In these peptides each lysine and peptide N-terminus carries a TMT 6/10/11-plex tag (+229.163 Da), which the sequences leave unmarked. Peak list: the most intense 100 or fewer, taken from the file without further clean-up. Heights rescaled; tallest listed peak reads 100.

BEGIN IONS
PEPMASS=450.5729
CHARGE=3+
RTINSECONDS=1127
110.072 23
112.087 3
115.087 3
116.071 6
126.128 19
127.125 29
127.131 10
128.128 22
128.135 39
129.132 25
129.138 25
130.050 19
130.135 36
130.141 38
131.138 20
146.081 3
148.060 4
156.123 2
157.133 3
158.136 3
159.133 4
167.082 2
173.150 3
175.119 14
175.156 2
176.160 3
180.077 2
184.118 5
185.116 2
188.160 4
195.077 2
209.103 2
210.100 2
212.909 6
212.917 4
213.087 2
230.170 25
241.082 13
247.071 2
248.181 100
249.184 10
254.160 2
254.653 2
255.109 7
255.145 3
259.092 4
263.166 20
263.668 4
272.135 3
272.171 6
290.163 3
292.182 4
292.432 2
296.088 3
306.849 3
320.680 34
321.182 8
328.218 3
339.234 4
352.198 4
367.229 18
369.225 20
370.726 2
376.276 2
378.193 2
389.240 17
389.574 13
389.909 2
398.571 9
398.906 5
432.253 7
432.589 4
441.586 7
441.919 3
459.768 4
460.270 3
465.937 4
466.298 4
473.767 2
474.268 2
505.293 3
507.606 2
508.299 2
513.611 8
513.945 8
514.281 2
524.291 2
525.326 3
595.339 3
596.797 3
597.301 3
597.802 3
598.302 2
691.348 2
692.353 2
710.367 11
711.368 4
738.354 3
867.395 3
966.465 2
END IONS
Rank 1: HVEDDRPPR
Confidence in the match: near certain
Also possible: -
Calculated monoisotopic mass: 1348.7051 Da
Explained intensity: 58%
Cleavages seen: 8 of 8
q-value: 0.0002
Residues whose order the peaks leave open: none
Annotation: 128.135 [reporter ion], 130.141 [reporter ion], 130.135 [reporter ion], 320.680 [y5^2+], 127.125 [reporter ion], 129.138 [reporter ion], 230.170 [tag ion], 129.132 [reporter ion], 110.072 [imm(H)], 128.128 [reporter ion], 369.225 [y3], 263.166 [y4^2+], 131.138 [reporter ion], 126.128 [reporter ion], 367.229 [b1], 175.119 [y1], 710.367 [b4], 127.131 [reporter ion], 321.182 [y5^2+ isotope], 272.171 [y2], 184.118 [b1^2+], 352.198 [y3-NH3], 711.368 [b4 isotope], 466.298 [b2], 339.234 [a1], 263.668 [y4^2+ isotope], 595.339 [b3], 525.326 [y4], 867.395 [y7-NH3], 112.087 [imm(R-NH3)], 738.354 [y6-NH3], 255.145 [y2-NH3], 254.653 [y4-NH3^2+], 508.299 [y4-NH3], 966.465 [y8-NH3], 378.193 [y6^2+], 185.116 [y3^2+], 254.160 [y2-H2O]

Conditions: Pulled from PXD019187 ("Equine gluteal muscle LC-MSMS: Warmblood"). In terms of species, the sample is from Equus caballus. Conditions of this sample: strain: Warmblood; material: gluteus medius muscle; mixed groups: myofibrillar myopathy and control horses in one TMT10 set; extract: RIPA buffer protein extract, tryptic peptides. The proteins were cleaved with trypsin. The spectra were recorded on Q Exactive HF.